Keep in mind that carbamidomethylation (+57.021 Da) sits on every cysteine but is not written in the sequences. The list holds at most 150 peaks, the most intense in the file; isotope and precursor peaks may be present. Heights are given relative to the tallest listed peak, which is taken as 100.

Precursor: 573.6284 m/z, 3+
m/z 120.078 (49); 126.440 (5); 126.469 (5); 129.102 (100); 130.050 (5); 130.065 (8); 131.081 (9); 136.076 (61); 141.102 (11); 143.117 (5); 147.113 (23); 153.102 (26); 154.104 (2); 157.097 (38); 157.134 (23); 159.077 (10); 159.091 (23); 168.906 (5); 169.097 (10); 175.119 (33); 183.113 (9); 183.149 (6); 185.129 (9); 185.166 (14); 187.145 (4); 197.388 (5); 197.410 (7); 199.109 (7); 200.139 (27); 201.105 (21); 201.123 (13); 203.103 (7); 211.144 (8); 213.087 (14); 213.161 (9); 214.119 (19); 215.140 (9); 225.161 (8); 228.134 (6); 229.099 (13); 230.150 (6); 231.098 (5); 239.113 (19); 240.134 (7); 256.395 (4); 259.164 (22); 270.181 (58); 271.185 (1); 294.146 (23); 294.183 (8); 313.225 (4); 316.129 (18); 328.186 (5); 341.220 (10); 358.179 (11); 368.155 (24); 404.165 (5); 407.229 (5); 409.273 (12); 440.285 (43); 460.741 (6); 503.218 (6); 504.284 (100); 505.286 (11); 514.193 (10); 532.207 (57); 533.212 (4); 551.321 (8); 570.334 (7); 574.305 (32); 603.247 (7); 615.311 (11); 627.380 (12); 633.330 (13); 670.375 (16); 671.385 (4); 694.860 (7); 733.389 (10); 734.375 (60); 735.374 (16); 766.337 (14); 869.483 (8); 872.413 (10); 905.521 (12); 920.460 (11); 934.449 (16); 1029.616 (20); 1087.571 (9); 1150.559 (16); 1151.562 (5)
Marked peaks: 129.102 -> a2, 147.113 -> y1, 157.097 -> b2, 230.150 -> y2-CH4SO, 270.181 -> b3, 271.185 -> b3 iso1, 294.146 -> y2, 313.225 -> a4, 316.129 -> int PMS, 341.220 -> b4, 358.179 -> int PLM[Oxidation], 407.229 -> y3, 440.285 -> y4-CH4SO, 504.284 -> y4, 505.286 -> y4 iso1, 532.207 -> int PMSTD, 533.212 -> int PMSTD iso1, 615.311 -> y5-H2O, 633.330 -> y5, 670.375 -> y6-CH4SO, 734.375 -> y6, 735.374 -> y6 iso1, 872.413 -> b9, 1150.559 -> y10, 1151.562 -> y10 iso1
Best hit: GVLAPMSTDITEPLM[Oxidation]K [0.99]
Precursor mass error: +0.2 ppm | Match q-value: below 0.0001 | Protein match: Saccharopine dehydrogenase [NADP(+), L-glutamate-forming] (SMACR_02595, A0A8S9A061) | Position in protein: 409-424 | Species: Sordaria macrospora | Observed mass: 1717.863 Da | Order taken from the database: G1-V2, P5-M6, S7-D9

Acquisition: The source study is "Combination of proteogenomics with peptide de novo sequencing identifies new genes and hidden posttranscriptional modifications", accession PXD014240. The sample was prepared from Sordaria macrospora. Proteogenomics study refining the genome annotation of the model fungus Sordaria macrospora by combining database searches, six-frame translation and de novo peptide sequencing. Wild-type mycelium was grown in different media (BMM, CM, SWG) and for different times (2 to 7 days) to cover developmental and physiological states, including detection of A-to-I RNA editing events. Conditions of this sample: strain: R19027 (wild type); genotype: wild type; genome: PRJNA391581; material: mycelium; time: 7 days; medium: BMM liquid medium; method: trypsin digestion, pH 8. The enzyme used for digestion was trypsin.